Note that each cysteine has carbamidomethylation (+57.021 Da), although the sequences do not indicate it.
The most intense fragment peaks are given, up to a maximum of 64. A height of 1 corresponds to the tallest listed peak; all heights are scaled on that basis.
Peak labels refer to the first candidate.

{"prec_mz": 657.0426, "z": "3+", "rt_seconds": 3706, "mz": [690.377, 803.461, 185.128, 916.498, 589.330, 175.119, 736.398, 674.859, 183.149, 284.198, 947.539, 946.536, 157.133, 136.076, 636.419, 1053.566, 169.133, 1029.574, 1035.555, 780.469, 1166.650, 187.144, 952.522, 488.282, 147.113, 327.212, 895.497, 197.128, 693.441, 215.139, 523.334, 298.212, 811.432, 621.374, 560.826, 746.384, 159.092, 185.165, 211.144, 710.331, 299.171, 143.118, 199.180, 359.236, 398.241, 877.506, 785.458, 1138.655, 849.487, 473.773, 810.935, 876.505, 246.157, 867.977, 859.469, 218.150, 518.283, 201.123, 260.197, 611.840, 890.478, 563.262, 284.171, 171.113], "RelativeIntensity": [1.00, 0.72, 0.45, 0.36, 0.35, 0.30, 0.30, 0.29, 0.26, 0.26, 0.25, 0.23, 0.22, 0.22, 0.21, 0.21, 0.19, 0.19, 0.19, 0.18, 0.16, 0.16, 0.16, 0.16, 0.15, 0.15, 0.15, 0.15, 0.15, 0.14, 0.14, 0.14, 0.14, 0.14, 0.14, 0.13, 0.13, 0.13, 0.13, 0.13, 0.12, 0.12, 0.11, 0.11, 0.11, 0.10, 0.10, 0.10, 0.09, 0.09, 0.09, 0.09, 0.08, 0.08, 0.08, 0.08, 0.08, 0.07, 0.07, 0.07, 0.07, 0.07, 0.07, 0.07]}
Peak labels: y6 690.377; y7 803.461; int. LA 185.128; y5 589.330; y1 175.119; y18-H2O 2+ 947.539; int. LA-CO 157.133; b6 636.419; b11 1053.566; int. PV-CO 169.133; b11-H2O 1035.555; b8 780.469; b12 1166.650; int. TL-CO 187.144; b10 952.522; y4 488.282; b3 327.212; b9 895.497; int. PV 197.128; b7 693.441; int. TL 215.139; b5 523.334; a2 143.118; y3 359.236; a12 1138.655; y2 246.157; b11-H2O 2+ 518.283; b2 171.113
What it could be:
#1 GLRPVLGSN(deam)GTLLTTELAR (confidence 98%)
Calculated monoisotopic mass: 1968.1004 Da
Error: +2.8 ppm
Explained intensity: 56%
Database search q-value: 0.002
Order not fixed by the main ion series: G1-L2, P4-V5

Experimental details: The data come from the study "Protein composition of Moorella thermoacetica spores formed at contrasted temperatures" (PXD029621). The sample analysed here came from Moorella thermoacetica ATCC 39073. Sample conditions: strain: ATCC 39073; material: spores; treatment: sporulation at 55 °C; medium: meat liver agar; extract: total spore protein extract. Enzyme: trypsin. Acquired on Exactive Plus with HCD.